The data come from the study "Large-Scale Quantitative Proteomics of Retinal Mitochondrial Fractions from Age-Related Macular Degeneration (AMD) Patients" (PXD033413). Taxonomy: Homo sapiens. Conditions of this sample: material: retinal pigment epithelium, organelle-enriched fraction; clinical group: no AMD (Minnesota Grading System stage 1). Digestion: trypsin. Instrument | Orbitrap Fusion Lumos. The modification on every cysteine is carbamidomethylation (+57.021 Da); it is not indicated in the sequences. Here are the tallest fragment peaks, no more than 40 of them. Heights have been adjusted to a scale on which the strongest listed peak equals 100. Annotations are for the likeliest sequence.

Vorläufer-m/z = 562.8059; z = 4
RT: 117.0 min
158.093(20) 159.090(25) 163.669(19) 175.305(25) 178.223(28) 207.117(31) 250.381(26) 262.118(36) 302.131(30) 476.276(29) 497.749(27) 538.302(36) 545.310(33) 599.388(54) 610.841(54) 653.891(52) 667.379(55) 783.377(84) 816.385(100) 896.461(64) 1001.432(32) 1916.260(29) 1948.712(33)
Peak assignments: 538.302 is y4+; 816.385 is y6+ +YD; 610.841 is b10++; 667.379 is b11++ +I; 158.093 is y1-NH3+
Candidates, best first:
- RLEPTERPLQIVYDYLSR (prob. 0.60)
- anything else (prob. 0.40)
Precursor neutral mass: 2247.194 Da